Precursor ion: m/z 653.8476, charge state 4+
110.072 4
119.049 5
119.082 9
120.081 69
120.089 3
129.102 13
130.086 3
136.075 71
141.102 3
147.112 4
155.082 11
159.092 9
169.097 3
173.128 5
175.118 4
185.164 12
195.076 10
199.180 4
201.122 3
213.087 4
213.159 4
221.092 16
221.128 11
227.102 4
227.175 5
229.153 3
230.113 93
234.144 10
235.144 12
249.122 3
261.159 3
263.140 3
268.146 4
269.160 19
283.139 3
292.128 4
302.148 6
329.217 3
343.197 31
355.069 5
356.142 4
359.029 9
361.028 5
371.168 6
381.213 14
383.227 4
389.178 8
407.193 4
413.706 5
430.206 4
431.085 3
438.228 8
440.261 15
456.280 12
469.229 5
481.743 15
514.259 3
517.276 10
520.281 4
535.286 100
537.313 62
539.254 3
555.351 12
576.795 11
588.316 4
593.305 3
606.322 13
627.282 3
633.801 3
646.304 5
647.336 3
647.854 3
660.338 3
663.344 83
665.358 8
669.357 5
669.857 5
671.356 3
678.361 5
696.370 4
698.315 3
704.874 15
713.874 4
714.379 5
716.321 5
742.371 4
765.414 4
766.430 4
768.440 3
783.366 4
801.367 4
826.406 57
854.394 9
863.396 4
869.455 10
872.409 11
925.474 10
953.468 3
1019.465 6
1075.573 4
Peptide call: TQILVGVNKDEGTAFLVYGAPGFSK at M+1
ID confidence: 90%
Calculated monoisotopic mass: 2610.3694 Da
Matched intensity: 67%
Cleavages seen: 14 of 24
Protein match: Cholinesterase (BCHE, P06276)
Protein positions: 343-367
Annotated peaks:
120.081 → imm. F
129.102 → y1-H2O
130.086 → y1-NH3
136.075 → imm. Y
141.102 → internal AP-CO
147.112 → y1
155.082 → internal PG
169.097 → internal AP
185.164 → internal LV-CO
199.180 → internal IL-CO
213.087 → b2-NH3
213.159 → internal LV
221.092 → internal YG
227.175 → internal IL
230.113 → b2
234.144 → y2
235.144 → internal VY-CO
261.159 → internal FL
263.140 → internal VY
268.146 → y5++
283.139 → internal GAPG
292.128 → internal YGA
302.148 → internal PGF
343.197 → b3
381.213 → y3
389.178 → internal YGAP
413.706 → y8++
456.280 → b4
517.276 → y5-H2O
535.286 → y5
555.351 → b5
588.316 → y6-H2O
606.322 → y6
663.344 → y7
669.357 → b13-H2O++
669.857 → b13-H2O++ isotope
678.361 → b13++
704.874 → b14-H2O++
713.874 → b14++
714.379 → b14++ isotope
826.406 → y8
925.474 → y9

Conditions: The sample was taken from Homo sapiens. The protein sample was treated with trypsin for digestion. Fragmentation was done with HCD.